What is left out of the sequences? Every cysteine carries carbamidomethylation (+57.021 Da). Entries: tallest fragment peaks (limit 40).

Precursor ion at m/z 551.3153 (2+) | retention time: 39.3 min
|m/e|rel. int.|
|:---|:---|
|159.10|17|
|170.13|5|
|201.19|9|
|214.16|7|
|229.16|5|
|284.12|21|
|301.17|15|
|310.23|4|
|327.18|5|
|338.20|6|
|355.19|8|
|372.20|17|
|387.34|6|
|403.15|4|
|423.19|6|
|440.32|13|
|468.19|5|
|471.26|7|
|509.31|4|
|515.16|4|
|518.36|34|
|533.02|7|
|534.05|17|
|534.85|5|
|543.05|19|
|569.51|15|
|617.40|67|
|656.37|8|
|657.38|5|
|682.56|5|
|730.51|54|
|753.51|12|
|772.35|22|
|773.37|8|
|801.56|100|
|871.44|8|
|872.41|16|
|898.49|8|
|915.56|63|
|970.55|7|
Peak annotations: 387.34 y3 +VLR | 518.36 y4 +M | 617.40 y5 +V | 730.51 y6 +L | 801.56 y7 +A | 915.56 y8 +N | 301.17 b2 +WN | 372.20 b3 +A | 898.49 y8-NH3 | 284.12 b2-NH3 | 355.19 b3-NH3 | 468.19 b4-NH3
Leading candidate: WNALVMVLR
Confidence in the match: near certain, 99%
Modified residues: none
Theoretical neutral mass: 1100.6165 Da
Backbone bonds with an ion: 6 of 8
Residues the ladder does not order: V7-R9

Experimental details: Sample conditions: run type: fraction series; organism: Candidatus Nanohaloarchaeum antarcticus with Halorubrum lacusprofundi (enrichment co-culture); material: cells (whole cell protein extract); extract: SDS-PAGE gel slice, in-gel trypsin digest; fraction: gel slice 95-175 kDa. Digestion of the proteins employed trypsin. Spectra from Orbitrap Fusion Lumos. Low-resolution MS/MS; allow 0.5 m/z on fragment masses.